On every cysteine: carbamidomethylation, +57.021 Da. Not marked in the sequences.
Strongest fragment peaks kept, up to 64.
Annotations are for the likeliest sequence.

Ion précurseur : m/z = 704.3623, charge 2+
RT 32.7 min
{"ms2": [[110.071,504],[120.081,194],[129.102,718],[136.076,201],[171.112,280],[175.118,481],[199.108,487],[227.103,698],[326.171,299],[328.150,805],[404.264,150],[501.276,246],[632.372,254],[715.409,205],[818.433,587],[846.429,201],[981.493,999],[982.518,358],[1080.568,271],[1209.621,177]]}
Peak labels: 981.493 (y8); 328.150 (b3); 129.102 (y1-H2O); 227.103 (internal PE); 818.433 (y7); 199.108 (b2); 326.171 (internal PEV); 171.112 (a2); 1080.568 (y9); 632.372 (y5); 501.276 (y4-H2O); 136.076 (Imm-Y); 1209.621 (y10); 404.264 (y3)
Peptide candidates: {"TPEVYADIDRTK": "99%"}
Mods: none
Formula: C61H98N16O22
Calculated mass: 1406.7042 Da
Intensity explained: 76%
Cleavages seen: 6 of 11
Protein match: Efflux pump membrane transporter (SAMN04488557_1866, A0A1I7NER9)
Neutral mass: 1406.710 Da

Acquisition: Species: Hyphomicrobium sp. MC8b. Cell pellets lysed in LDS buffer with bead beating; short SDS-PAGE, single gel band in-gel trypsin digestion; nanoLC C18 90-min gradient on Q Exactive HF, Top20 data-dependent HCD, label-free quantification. Experimental condition: strain: MC8b; material: cells; medium: mineral minimal medium; time: exponential phase; genome: PRJEB40967. Digestion of the proteins employed trypsin. The experiment used Q Exactive HF as its mass spectrometer.